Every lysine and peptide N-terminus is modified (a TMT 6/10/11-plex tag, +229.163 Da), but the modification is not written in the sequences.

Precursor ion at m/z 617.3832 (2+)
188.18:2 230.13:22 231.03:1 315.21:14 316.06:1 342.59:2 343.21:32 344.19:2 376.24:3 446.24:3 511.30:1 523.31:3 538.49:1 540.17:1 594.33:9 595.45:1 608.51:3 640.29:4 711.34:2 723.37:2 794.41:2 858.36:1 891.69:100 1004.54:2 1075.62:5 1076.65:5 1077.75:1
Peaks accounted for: 315.21 [a1], 343.21 [b1], 376.24 [y1], 446.24 [y6^2+], 511.30 [b3], 523.31 [y2], 594.33 [y3], 595.45 [y3 M+1], 608.51 [precursor-18^2+], 640.29 [b4], 711.34 [b5], 723.37 [y4], 794.41 [y5], 858.36 [b6], 891.69 [y6]
Ranked matches: {"IPAEAFK": "confident, 99%"}
Molecular formula: C53[13C]8H98N10[15N]2O14; Bond coverage: 6 of 6; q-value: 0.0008; Protein: Nuclear RNA export factor 2 (NXF2, Q9GZY0); Location: 617-623; Species: Homo sapiens

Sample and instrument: Organism: Homo sapiens. The study introduces iDAPT, a combined transposase/peroxidase method that tags DNA and proteins at accessible chromatin, and uses iDAPT-MS to identify proteins bound to open chromatin. It was applied to human leukemia cell lines, including granulocytic differentiation of acute promyelocytic leukemia cells. Conditions are multiplexed by TMT labelling within each run. Sample details: material: nuclear lysate; extract: streptavidin enrichment of biotin-tagged chromatin proteins. The protease used was trypsin. Run on LTQ Orbitrap, fragmented with CID. MS2 resolution: low (0.5 m/z tolerance).